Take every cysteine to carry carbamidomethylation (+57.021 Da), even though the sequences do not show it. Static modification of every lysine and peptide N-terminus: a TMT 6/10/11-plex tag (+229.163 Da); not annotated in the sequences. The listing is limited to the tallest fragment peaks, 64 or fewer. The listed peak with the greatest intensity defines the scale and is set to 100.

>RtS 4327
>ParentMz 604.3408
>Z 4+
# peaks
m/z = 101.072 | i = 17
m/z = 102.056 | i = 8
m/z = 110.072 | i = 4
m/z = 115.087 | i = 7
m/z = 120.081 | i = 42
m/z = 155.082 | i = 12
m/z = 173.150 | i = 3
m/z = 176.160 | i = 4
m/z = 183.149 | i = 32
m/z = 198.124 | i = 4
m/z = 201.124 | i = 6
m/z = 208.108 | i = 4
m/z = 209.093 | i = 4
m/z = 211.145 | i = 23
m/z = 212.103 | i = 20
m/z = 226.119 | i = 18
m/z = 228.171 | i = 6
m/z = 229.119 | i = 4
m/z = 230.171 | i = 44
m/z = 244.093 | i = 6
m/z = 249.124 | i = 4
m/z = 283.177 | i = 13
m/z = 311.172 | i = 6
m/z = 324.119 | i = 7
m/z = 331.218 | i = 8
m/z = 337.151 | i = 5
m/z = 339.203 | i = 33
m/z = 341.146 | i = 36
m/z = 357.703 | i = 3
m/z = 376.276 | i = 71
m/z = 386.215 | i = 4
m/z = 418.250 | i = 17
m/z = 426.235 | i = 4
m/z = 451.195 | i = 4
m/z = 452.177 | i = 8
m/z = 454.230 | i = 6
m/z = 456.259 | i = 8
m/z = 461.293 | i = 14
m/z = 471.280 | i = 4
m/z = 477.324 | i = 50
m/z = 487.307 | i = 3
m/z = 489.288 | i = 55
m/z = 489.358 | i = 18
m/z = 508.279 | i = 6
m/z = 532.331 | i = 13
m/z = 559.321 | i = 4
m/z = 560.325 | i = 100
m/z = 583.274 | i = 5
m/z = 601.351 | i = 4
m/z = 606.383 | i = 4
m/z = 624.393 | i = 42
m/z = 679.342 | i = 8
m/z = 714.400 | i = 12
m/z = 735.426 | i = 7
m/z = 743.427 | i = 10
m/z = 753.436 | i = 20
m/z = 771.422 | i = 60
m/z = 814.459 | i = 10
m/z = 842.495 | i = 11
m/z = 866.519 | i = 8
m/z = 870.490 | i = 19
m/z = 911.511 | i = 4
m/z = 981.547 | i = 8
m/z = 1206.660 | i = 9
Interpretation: TSAAPGGVPLQPQDLEFTK, 99%
Calculated mass: 2413.3259 Da
Matched intensity: 87%
Bond coverage: 14 of 18
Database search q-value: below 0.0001
Source protein: Cytochrome b-c1 complex subunit 2, mitochondrial (Uqcrc2, Q9DB77)
Position in protein: 24-42
Neutral mass: 2413.334 Da
Order not fixed by the main ion series: P5-G6, P9-Q11, P12-Q13
Ion assignments: Q immonium at 101.072, E immonium at 102.056, F immonium at 120.081, int PG at 155.082, int PL-CO at 183.149, int QP-CO at 198.124, int DL-CO at 201.124, int PL at 211.145, int PGG at 212.103, int QP at 226.119, int DL at 229.119, cleaved tag at 230.171, int QD at 244.093, int FT at 249.124, int PGGV at 311.172, b1 at 331.218, int PLQ at 339.203, int PQD at 341.146, y1 at 376.276, b2 at 418.250, int PQDL at 454.230, a3 at 461.293, b3-H2O at 471.280, y2 at 477.324, b3 at 489.288, a4 at 532.331, b4 at 560.325, int PQDLE at 583.274, y3-H2O at 606.383, y3 at 624.393, int PLQPQD at 679.342, b6 at 714.400, y4-H2O at 735.426, a7 at 743.427, y4 at 753.436, b7 at 771.422, a8 at 842.495, y5 at 866.519, b8 at 870.490, y6 at 981.547, y8 at 1206.660

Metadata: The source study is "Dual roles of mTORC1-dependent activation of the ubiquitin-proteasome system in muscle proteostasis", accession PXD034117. Sample from Mus musculus. Recorded for this sample: material: skeletal muscle. Proteolysis: trypsin. Data were collected on Q Exactive HF.